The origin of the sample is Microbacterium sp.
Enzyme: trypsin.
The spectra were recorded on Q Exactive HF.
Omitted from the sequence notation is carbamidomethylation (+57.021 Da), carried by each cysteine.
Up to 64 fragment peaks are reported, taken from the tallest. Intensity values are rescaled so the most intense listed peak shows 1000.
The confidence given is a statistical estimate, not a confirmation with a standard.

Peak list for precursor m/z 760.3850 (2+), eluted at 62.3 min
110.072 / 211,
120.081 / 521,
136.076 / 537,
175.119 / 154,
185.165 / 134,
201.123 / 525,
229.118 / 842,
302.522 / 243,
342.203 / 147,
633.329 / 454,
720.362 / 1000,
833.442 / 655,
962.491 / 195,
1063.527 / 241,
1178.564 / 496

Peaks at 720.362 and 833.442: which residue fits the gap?
The gap amounts to 113.080; the matching residue is leucine or isoleucine (L/I) at residue mass 113.084.

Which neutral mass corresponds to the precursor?
Taking the proton mass 1.00728 off the m/z and then multiplying by 2 gives 1518.755 Da.

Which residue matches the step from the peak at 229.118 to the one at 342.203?
The residue mass of leucine or isoleucine (L/I) is 113.084, which matches the gap of 113.085.

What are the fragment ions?
175.119 [y1], 201.123 [a2], 229.118 [b2], 342.203 [b3], 633.329 [y7], 720.362 [y8], 833.442 [y9], 962.491 [y10], 1063.527 [y11], 1178.564 [y12]

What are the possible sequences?
DLIDTEISGGGSTVR
How sure: 99%
Alternative assignments: none

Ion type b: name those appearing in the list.
b2 and b3.

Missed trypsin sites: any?
None were missed.

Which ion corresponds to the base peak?
Ion: y8. m/z: 720.362. Corresponds to the last 8 residues (SGGGSTVR), charge 1+.

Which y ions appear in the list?
y1, y7, y8, y9, y10, y11 and y12.